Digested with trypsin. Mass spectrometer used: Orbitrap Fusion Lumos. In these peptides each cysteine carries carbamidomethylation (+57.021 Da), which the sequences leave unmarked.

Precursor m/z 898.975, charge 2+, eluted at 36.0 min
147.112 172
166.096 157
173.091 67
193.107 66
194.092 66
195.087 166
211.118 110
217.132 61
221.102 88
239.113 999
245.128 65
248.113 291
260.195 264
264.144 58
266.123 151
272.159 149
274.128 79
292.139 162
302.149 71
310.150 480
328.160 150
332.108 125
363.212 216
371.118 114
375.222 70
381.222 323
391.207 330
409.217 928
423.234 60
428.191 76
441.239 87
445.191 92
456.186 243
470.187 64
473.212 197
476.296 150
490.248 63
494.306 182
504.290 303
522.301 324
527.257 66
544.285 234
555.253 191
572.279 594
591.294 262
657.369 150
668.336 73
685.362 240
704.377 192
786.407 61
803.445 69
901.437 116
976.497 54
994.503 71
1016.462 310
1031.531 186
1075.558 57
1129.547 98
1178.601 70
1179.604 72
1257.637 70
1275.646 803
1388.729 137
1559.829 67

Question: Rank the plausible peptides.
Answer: HTAVIPFGGNVITDDIK
Estimated confidence: 99%

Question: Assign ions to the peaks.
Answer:
m/z 147.11: y1
m/z 173.09: int(TA)
m/z 211.12: a2
m/z 217.13: int(PF-CO)
m/z 221.10: b2-H2O
m/z 239.11: b2
m/z 245.13: int(PF)
m/z 260.20: y2
m/z 272.16: int(TAV)
m/z 292.14: b3-H2O
m/z 302.15: int(PFG)
m/z 310.15: b3
m/z 328.16: int(GGNV)
m/z 332.11: int(TDD)
m/z 375.22: y3
m/z 381.22: a4
m/z 391.21: b4-H2O
m/z 409.22: b4
m/z 445.19: int(ITDD)
m/z 473.21: int(PFGGN)
m/z 490.25: y4
m/z 494.31: a5
m/z 504.29: b5-H2O
m/z 522.30: b5
m/z 572.28: int(PFGGNV)
m/z 591.29: y5
m/z 704.38: y6
m/z 803.45: y7
m/z 976.50: b10-H2O
m/z 994.50: b10
m/z 1031.53: y10
m/z 1075.56: b11-H2O
m/z 1178.60: y11
m/z 1179.60: y11 isotope
m/z 1257.64: y12-H2O
m/z 1275.65: y12
m/z 1388.73: y13

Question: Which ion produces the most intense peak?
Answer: You are looking at b2 at m/z 239.113, which corresponds to the first 2 residues (HT), charge 1+.

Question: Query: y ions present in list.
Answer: y1, y2, y3, y4, y5, y6, y7, y10, y11, y12 and y13.

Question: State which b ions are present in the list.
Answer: b2, b3, b4, b5 and b10.

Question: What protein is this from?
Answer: Cell division protein FtsA (ftsA, A5FIX0), residues 227 to 243.